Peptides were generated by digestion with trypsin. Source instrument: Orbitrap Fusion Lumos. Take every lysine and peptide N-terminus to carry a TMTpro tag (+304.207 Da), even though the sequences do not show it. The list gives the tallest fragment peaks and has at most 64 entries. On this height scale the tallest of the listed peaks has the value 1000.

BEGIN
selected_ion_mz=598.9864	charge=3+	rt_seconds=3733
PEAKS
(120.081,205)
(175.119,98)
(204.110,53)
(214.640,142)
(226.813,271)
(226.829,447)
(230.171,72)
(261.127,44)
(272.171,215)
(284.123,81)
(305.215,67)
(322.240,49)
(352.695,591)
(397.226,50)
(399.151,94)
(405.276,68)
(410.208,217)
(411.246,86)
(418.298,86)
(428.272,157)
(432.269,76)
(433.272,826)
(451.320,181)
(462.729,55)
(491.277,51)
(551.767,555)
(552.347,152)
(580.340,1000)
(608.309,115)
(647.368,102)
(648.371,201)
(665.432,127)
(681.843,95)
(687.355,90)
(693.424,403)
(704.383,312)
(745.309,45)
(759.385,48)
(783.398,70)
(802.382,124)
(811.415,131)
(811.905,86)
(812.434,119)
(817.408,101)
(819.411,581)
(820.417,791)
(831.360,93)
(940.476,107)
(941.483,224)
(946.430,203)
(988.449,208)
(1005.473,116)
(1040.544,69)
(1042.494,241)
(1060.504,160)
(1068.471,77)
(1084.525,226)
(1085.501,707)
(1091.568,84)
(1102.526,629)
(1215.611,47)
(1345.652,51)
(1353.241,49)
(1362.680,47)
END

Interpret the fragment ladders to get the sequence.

A neutral mass of 1793.937 Da follows from the precursor at m/z 598.9864 with charge 3+.

y fragments, read from the C-terminus, starting with one water and one proton (19.018):
y1 175.119: +156.101 = R
y2 272.171: +97.052 = P
y3 428.272: +156.101 = R
y5 704.383: +276.111 = a gap that fits E + F (order open)
y6 819.411: +115.028 = D
y ion 1005.473: +186.062 = a gap that fits W, or A + D, or E + G (order open)
y ion 1102.526: +97.053 = P
y ion 1215.611: +113.085 = L/I
y ion 1362.680: +147.069 = F
From the last y ion up to MH+: 432.26 = Q with the terminal +304.21

The b ladder begins at 1.007 (a proton) and is read from the N-terminus:
b1 433.272: +432.265 = Q with the terminal +304.21
b2 580.340: +147.068 = F
b3 693.424: +113.084 = L/I
b ion 1091.568: +398.144 = a gap, not read here

What the steps support is QFLP(186.062 Da)D(276.111 Da)RPR; they leave the rest open. L = Leu or Ile.

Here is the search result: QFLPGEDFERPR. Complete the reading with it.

Gap 186.062 -> GE (186.064)
Gap 276.111 -> FE (276.111)
Peptide mass: 1793.939 Da (calculated).

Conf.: 0.99
Fragment ions: immonium F at 120.081, y1 at 175.119, y3++ at 214.640, y2 at 272.171, internal-PGE at 284.123, tag ion at 305.215, y5++ at 352.695, internal-PGED at 399.151, a1 at 405.276, y6++ at 410.208, y3-NH3 at 411.246, y3 at 428.272, b1 at 433.272, y9++ at 551.767, a2 at 552.347, b2 at 580.340, y10++ at 608.309, a3 at 665.432, y11++ at 681.843, y5-NH3 at 687.355, b3 at 693.424, y5 at 704.383, y6-NH3 at 802.382, y6 at 819.411, y8-NH3 at 988.449, y8 at 1005.473, y9-H2O at 1084.525, y9-NH3 at 1085.501, b7 at 1091.568, y9 at 1102.526, y10 at 1215.611, y11-NH3 at 1345.652, y11 at 1362.680